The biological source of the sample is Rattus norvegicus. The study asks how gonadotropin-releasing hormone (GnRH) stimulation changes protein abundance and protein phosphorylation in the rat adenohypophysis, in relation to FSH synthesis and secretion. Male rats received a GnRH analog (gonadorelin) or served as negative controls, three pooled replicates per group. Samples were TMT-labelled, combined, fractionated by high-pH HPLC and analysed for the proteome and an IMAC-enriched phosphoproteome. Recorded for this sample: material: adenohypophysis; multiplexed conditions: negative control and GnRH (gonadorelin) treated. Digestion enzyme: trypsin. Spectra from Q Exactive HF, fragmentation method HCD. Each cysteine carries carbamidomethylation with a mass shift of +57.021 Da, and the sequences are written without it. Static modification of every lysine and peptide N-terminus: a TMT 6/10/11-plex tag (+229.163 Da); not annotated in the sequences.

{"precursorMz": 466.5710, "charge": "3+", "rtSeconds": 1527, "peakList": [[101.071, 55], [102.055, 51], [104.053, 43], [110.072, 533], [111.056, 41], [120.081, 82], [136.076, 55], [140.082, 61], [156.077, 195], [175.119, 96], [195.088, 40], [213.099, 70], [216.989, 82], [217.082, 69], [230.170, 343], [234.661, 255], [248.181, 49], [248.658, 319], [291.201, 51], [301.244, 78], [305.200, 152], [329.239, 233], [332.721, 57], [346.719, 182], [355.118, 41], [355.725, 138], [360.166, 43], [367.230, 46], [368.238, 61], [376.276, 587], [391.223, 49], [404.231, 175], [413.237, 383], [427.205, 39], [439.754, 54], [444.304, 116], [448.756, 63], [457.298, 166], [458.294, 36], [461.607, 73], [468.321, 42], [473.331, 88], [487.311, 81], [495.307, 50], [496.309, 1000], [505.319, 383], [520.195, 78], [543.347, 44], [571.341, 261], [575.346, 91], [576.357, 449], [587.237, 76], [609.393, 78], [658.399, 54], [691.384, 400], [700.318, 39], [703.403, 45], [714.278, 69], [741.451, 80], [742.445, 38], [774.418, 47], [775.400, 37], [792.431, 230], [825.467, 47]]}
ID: VQNIGHCFGH
Posterior probability: 99%
Elemental formula: C58[13C]4H93N18[15N]O16S
Calculated mass: 1396.6873 Da
Mass error: +2.8 ppm
Intensity explained: 27%
Cleavages seen: 9 of 9
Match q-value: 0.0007
Stretches of unproven order: none
Identified fragments: 110.072: immonium H, 230.170: intact tag, 571.341: b3, 329.239: b1, 156.077: y1, 457.298: b2, 120.081: immonium F, 741.451: b5, 520.195: y4, 301.244: a1, 213.099: y2, 714.278: y6, 101.071: immonium Q, 439.754: b6²⁺, 543.347: a3, 360.166: y3, 355.118: int(GHC), 195.088: y2-H2O